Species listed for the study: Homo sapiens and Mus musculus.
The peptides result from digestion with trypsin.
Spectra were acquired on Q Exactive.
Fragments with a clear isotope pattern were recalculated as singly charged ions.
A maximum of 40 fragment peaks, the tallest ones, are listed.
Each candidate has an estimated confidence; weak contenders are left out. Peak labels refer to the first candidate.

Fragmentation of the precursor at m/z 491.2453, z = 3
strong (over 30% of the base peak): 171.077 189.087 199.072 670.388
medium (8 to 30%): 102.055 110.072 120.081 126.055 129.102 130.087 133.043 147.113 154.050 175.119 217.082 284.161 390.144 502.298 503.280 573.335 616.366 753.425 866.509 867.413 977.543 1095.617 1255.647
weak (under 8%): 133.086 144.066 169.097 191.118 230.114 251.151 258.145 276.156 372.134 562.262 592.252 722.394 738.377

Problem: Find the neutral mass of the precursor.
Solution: (m/z − 1.00728) × 3 = 1470.714 Da.

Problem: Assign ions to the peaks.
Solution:
* 147.11 = y1
* 276.16 = y2
* 503.28 = y4
* 616.37 = y5
* 753.43 = y6
* 866.51 = y7
* 1095.62 = y9
* 1255.65 = y10
* 217.08 = b2
* 129.10 = y1-H2O
* 130.09 = y1-NH3
* 258.15 = y2-H2O
* 977.54 = y8-NH3
* 199.07 = b2-H2O
* 189.09 = a2
* 230.11 = internal-TQ
* 251.15 = internal-LH
* 372.13 = internal-C[Carbamidomethyl]TQ-H2O
* 390.14 = internal-C[Carbamidomethyl]TQ
* 102.06 = E immonium
* 110.07 = H immonium
* 133.04 = C(cam) immonium

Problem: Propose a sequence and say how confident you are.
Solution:
#1 SEC[Carbamidomethyl]TQLHLNLEK: very strong, 99%

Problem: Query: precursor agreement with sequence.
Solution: The calculated value is m/z 491.2452, and the resulting error is +0.3 ppm.